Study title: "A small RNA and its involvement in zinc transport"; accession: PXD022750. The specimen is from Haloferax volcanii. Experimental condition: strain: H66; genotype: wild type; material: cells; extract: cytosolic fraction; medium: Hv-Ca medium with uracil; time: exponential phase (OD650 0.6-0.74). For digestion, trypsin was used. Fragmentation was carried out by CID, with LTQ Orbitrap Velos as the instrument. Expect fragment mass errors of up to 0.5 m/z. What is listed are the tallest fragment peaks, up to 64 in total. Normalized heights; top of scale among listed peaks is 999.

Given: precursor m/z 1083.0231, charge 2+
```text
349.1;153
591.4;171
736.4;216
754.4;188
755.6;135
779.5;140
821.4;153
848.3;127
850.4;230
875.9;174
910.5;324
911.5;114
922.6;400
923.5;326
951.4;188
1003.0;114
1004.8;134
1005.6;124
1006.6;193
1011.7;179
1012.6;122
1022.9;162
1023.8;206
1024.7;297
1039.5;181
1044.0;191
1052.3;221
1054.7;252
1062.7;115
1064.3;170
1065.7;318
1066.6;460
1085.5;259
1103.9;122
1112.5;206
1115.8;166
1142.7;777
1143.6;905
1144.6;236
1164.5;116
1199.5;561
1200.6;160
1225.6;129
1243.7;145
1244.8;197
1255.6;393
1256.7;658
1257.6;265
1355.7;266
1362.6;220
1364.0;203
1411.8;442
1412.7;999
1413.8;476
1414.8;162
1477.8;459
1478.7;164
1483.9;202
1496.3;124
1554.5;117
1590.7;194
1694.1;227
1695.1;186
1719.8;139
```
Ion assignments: 591.4 = y5, 821.4 = y7 +DD, 922.6 = y8 +T, 1085.5 = y9 +Y, 1142.7 = y10 +G, 1255.6 = y11 +L, 1411.8 = y13 +GV, 754.4 = b9, 910.5 = b11 +GV, 1243.7 = b14 +LGY, 736.4 = b9-H2O, 1062.7 = b13-H2O, 1225.6 = b14-H2O, 911.5 = b11 isotope
ID: AAADSGPLAGVLGYTDDEVTSR
Confidence: good
Modified residues: none; Molecular formula: C91H145N25O36; Monoisotopic mass: 2164.0284 Da; Explained intensity: 23%; Bonds covered: 7 of 21; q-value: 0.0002; Protein match: glyceraldehyde-3-phosphate dehydrogenase (NAD(P)(+)) (phosphorylating) (C498_16269, A0A384LEV9); Protein positions: 278-299; Species: Haloferax volcanii; Precursor neutral mass: 2164.032 Da; Order taken from the database: A1-A9, G10-V11, E18-R22